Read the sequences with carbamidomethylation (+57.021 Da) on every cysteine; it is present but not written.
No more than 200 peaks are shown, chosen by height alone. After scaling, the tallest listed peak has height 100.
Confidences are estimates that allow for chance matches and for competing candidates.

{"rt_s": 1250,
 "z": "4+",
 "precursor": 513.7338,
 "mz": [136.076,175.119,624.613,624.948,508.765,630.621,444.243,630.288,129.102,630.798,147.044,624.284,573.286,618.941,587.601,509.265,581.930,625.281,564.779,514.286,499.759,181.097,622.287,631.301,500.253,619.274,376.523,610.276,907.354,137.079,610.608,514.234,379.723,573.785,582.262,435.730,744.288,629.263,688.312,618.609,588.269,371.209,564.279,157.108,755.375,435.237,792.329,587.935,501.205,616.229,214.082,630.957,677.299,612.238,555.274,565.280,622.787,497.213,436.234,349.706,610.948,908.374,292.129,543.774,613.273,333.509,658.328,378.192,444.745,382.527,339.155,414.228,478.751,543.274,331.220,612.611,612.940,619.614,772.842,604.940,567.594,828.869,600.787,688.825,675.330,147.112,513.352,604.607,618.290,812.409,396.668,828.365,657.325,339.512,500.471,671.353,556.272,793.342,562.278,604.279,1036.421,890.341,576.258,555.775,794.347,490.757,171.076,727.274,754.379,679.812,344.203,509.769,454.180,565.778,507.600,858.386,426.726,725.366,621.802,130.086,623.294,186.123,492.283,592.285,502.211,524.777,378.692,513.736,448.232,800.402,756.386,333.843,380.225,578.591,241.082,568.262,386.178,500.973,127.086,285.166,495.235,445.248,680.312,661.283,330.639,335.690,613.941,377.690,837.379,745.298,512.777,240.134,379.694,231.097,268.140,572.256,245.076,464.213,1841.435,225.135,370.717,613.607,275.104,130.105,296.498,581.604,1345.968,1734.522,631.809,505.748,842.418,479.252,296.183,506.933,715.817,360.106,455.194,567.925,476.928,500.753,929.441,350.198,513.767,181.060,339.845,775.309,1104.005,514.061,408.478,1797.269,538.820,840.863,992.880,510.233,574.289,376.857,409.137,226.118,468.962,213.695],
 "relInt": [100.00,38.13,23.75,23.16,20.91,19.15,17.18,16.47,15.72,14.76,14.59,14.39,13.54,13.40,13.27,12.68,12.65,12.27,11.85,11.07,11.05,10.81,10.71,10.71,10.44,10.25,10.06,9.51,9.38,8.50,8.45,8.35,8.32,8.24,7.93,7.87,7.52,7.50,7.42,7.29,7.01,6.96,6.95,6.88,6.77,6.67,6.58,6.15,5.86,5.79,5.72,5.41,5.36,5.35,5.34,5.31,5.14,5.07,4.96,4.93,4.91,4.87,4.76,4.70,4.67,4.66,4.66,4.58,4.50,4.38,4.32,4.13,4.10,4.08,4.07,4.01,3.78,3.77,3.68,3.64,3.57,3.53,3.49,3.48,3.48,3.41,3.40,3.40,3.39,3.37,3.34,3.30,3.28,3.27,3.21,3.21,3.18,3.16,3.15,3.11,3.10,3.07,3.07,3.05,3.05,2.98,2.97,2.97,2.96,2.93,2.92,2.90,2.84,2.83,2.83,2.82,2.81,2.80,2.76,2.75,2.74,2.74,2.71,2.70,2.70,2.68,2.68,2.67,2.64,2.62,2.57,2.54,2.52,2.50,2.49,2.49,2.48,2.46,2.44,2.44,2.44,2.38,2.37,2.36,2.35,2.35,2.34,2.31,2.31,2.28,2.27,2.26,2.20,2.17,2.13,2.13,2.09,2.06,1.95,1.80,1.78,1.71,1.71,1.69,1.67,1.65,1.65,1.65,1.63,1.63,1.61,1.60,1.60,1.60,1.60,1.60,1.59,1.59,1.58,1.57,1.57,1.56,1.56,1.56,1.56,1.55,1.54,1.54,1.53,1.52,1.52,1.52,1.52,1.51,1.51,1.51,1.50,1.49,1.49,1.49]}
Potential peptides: {"YQRNDDDEEEAARERR": "almost certain"}
PTMs: none
Molecular formula: C80H126N30O34
Theoretical neutral mass: 2050.9053 Da
Precursor mass error: +0.4 ppm
Intensity explained: 50%
Protein match: Caldesmon (CALD1, Q05682)
Location: 27-42
Precursor neutral mass: 2050.906 Da
Order taken from the database: A12-E14
Matched peaks:
immonium Y	136.076
immonium Y isotope	137.079
y1-H2O	157.108
y1	175.119
internal DE	245.076
b2-NH3	275.104
internal QR	285.166
b2	292.129
y7+++	296.498
b5-NH3++	330.639
y2	331.220
y5-NH3++	335.690
b5++	339.155
y8+++	339.512
y8+++ isotope	339.845
y5++	344.203
internal DDE	360.106
y6-H2O++	370.717
y6-NH3++	371.209
y6++	379.723
y6++ isotope	380.225
y9+++	382.527
internal RND	386.178
b6++	396.668
y7-H2O++	435.237
y7-NH3++	435.730
y7-NH3++ isotope	436.234
y7++	444.243
y7++ isotope	444.745
y7++ 2nd isotope	445.248
b3	448.232
b7++	454.180
y8-H2O++	499.759
y8-NH3++	500.253
y8-NH3++ isotope	500.753
internal RNDD	501.205
internal RNDD isotope	502.211
y8++	508.765
y8++ isotope	509.265
y8++ 2nd isotope	509.769
p++++	513.736
internal QRND	514.234
b4	562.278
y9-H2O++	564.279
y9-NH3++	564.779
y9-NH3++ isotope	565.280
y9-NH3++ 2nd isotope	565.778
y9++	573.286
y9++ isotope	573.785
y9++ 2nd isotope	574.289
y14+++	587.601
y14+++ isotope	587.935
y14+++ 2nd isotope	588.269
y10-NH3++	622.287
y10-NH3++ isotope	622.787
y10-NH3++ 2nd isotope	623.294
y15+++	630.288
y15+++ isotope	630.621
y10++	630.798
y15+++ 2nd isotope	630.957
y10++ isotope	631.301
y10++ 2nd isotope	631.809
b5	677.299
y11++	688.312
b6	792.329
b7	907.354

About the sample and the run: Sample source (organism): Homo sapiens. Sample details: clinical group: histologically normal; time: fetal; material: gut; extract: basic reversed-phase peptide fractionation; method: basic reversed-phase fractionation, LTQ Orbitrap Elite; fraction: 01. Note that fragmentation was by HCD.